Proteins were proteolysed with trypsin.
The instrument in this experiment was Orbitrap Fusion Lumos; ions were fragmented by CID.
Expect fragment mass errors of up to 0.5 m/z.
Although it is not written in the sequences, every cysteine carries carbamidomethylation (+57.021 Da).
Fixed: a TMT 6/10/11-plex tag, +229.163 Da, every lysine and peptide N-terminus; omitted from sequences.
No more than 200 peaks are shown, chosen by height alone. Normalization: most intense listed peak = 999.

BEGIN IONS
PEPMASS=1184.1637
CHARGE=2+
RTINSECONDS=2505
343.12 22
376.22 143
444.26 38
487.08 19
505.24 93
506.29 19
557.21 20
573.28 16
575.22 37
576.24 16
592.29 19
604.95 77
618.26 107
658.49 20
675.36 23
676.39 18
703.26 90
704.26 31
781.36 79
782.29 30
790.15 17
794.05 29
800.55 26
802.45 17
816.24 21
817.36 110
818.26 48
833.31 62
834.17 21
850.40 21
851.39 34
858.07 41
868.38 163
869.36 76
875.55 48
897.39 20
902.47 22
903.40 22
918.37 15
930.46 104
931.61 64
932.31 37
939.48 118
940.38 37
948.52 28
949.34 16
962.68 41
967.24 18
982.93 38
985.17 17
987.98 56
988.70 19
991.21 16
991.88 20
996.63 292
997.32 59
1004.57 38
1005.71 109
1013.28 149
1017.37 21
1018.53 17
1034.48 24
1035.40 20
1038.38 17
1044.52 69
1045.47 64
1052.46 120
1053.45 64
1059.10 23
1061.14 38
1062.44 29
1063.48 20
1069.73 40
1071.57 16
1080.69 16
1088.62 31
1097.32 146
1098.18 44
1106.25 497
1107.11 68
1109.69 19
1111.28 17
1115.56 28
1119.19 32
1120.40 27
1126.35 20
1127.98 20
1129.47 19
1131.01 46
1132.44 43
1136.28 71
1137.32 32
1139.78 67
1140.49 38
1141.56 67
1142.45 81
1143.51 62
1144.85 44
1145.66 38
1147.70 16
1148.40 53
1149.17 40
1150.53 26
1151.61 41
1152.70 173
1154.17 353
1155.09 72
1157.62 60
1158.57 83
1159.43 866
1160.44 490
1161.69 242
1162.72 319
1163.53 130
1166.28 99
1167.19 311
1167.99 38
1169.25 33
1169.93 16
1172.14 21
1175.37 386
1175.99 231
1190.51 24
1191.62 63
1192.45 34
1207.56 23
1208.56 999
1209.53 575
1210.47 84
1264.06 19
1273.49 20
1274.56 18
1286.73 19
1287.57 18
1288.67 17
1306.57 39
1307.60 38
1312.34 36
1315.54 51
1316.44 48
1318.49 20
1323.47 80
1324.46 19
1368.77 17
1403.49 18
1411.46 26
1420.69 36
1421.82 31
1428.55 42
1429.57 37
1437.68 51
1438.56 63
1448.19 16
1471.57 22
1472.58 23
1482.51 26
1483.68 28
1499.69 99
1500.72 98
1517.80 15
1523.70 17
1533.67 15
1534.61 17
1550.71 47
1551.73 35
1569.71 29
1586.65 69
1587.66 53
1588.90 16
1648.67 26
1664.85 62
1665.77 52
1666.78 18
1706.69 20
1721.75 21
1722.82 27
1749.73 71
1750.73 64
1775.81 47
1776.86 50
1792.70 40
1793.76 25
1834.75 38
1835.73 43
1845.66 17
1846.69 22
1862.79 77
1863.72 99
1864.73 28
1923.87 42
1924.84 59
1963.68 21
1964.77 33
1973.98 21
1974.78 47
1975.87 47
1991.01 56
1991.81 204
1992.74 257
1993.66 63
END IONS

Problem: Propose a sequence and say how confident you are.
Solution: ITMQNLNDRLASYLEK
Assignment confidence: 0.99

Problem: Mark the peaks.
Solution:
y_1: 376.22
y_2: 505.24
y_3: 618.26
y_4: 781.36
y_5: 868.38
y_6: 939.48
y_7: 1052.46
y_8: 1208.56
y_10: 1437.68
y_11: 1550.71
y_12: 1664.85
y_14: 1923.87
y_15++: 1013.28
b_1: 343.12
b_2: 444.26
b_3: 575.22
b_4: 703.26
b_5: 817.36
b_6: 930.46
b_7: 1044.52
b_8: 1159.43
b_9: 1315.54
b_11: 1499.69
b_12: 1586.65
b_13: 1749.73
b_14: 1862.79
b_15: 1991.81
b_15++: 996.63
y_5-H2O: 850.40
y_5-NH3: 851.39
y_7-H2O: 1034.48
y_9-NH3: 1306.57
y_13-NH3: 1775.81
b_3-H2O: 557.21
b_8-NH3: 1142.45
b_12-NH3: 1569.71
b_15-H2O: 1973.98
b_15-NH3: 1974.78
a_4: 675.36
a_6: 902.47
a_13: 1721.75
p-H2O++: 1175.37
p-NH3++: 1175.99
y_2 isotope: 506.29
b_3 isotope: 576.24
b_4 isotope: 704.26
y_4 isotope: 782.29
b_5 isotope: 818.26
y_5 isotope: 869.36
b_6 isotope: 931.61
y_6 isotope: 940.38
y_7 isotope: 1053.45
b_8-NH3 isotope: 1143.51
b_8 isotope: 1160.44
y_8 isotope: 1209.53
y_9-NH3 isotope: 1307.60
b_9 isotope: 1316.44
b_11 isotope: 1500.72
y_11 isotope: 1551.73
b_12 isotope: 1587.66
y_12 isotope: 1665.77
b_13 isotope: 1750.73
y_13-NH3 isotope: 1776.86
b_14 isotope: 1863.72
y_14 isotope: 1924.84
b_15-NH3 isotope: 1975.87
b_15 isotope: 1992.74

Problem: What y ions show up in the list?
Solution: y1, y2, y3, y4, y5, y6, y7, y8, y10, y11, y12, y14 and y15.

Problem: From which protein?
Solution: Keratin, type I cytoskeletal 13 (KRT13, P13646), residues 106 to 121.

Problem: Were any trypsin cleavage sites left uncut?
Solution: 1 in total, after R9.